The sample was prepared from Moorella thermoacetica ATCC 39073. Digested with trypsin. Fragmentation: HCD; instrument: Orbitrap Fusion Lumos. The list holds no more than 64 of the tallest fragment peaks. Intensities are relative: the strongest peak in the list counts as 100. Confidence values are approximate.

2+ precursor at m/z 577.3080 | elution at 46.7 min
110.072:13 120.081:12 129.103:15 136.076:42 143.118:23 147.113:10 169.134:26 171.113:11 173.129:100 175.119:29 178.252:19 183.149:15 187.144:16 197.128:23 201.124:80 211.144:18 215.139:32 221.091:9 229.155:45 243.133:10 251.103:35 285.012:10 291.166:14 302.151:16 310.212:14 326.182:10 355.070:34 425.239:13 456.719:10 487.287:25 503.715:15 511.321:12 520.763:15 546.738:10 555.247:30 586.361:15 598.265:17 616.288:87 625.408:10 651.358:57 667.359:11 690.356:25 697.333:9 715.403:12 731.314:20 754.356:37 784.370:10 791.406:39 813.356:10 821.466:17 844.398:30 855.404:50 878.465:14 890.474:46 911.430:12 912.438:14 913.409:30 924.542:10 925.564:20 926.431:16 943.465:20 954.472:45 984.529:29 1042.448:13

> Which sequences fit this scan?
  LPVLDPSC[+57.0215]PR	very high

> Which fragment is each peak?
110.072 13 ?
120.081 12 ?
129.103 15 ?
136.076 42 ?
143.118 23 ?
147.113 10 ?
169.134 26 ?
171.113 11 ?
173.129 100 ?
175.119 29 y1
178.252 19 ?
183.149 15 a2
187.144 16 ?
197.128 23 ?
201.124 80 ?
211.144 18 b2
215.139 32 ?
221.091 9 ?
229.155 45 ?
243.133 10 ?
251.103 35 ?
285.012 10 ?
291.166 14 ?
302.151 16 ?
310.212 14 b3
326.182 10 ?
355.070 34 ?
425.239 13 ?
456.719 10 ?
487.287 25 ?
503.715 15 ?
511.321 12 ?
520.763 15 y9^2+
546.738 10 ?
555.247 30 ?
586.361 15 ?
598.265 17 ?
616.288 87 y5
625.408 10 ?
651.358 57 ?
667.359 11 ?
690.356 25 ?
697.333 9 ?
715.403 12 ?
731.314 20 y6
754.356 37 ?
784.370 10 ?
791.406 39 ?
813.356 10 ?
821.466 17 ?
844.398 30 y7
855.404 50 ?
878.465 14 ?
890.474 46 ?
911.430 12 ?
912.438 14 ?
913.409 30 ?
924.542 10 ?
925.564 20 ?
926.431 16 y8-NH3
943.465 20 y8
954.472 45 ?
984.529 29 ?
1042.448 13 ?
Another precursor seems to contribute: TVVTGVEM[+15.9949]FR (2+, m/z 577.80): b2 201.12, y4 598.27, y5 697.33, y6 754.36, y7 855.40, y8 954.47